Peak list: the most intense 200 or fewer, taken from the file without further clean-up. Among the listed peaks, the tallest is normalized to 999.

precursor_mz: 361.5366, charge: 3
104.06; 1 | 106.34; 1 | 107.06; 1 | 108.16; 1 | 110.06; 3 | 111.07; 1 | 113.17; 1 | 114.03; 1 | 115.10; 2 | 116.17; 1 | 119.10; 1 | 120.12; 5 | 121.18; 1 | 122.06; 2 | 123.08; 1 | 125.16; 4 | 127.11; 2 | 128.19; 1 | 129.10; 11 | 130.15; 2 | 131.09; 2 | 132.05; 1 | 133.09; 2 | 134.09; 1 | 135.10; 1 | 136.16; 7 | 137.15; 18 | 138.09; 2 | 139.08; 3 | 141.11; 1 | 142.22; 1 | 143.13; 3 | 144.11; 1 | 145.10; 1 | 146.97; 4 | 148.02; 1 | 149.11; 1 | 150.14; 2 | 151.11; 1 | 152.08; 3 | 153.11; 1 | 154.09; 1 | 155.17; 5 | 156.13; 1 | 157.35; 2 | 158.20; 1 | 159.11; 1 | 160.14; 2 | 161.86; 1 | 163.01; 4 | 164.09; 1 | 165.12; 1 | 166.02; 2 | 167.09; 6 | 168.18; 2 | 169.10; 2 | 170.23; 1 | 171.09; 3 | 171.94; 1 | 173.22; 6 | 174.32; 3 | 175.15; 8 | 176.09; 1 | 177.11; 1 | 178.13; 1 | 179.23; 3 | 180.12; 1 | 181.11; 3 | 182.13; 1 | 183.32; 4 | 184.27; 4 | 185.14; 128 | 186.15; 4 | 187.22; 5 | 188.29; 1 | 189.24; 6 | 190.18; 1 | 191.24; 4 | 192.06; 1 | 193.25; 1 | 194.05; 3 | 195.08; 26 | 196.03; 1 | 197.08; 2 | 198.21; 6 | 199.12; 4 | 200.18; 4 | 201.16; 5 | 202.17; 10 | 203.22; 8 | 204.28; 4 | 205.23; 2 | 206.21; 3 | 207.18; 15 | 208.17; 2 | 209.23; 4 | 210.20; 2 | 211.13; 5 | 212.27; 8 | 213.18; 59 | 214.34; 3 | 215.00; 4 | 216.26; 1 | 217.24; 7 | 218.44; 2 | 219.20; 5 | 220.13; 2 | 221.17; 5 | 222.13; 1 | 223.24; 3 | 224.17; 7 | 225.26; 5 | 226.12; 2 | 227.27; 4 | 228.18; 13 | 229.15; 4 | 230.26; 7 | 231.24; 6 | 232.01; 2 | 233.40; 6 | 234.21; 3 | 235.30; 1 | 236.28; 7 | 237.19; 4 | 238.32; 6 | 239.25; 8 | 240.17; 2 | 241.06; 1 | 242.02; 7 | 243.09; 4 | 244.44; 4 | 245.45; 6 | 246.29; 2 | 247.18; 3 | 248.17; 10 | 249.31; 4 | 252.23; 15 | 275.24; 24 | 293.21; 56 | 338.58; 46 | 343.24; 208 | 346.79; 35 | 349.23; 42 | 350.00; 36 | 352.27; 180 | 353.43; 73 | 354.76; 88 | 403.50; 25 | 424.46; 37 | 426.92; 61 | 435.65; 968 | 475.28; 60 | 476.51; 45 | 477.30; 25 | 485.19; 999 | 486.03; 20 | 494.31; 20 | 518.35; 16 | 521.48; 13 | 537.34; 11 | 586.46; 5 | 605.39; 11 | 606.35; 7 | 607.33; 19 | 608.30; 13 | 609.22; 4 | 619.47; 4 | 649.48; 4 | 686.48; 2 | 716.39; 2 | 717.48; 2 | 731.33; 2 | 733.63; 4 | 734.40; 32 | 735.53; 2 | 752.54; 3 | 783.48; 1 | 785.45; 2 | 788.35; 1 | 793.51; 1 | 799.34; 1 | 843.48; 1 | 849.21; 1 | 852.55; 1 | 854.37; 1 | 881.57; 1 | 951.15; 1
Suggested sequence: IVK(+8.01)EQYER(+10.01) (prob. 99%)
Chemical formula: C35[13C]12H77N7[15N]6O15; Precursor error: -0.7 ppm
Fragment matches: y1 at 185.14, y5 at 734.40, y6²⁺ at 435.65, y7²⁺ at 485.19, b2 at 213.18, b3 at 349.23, y6-H2O²⁺ at 426.92, b2-H2O at 195.08, y5 iso1 at 735.53

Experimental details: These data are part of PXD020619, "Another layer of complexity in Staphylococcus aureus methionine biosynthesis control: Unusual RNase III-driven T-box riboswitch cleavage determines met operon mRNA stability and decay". Species of origin: Staphylococcus aureus subsp. aureus str. Newman. Experimental condition: strain: Newman; material: cells; medium: chemically defined medium without methionine; treatment: methionine addition after methionine deprivation; dose: 10 mM methionine. Cleavage enzyme: trypsin. Fragment tolerance: 0.5 m/z.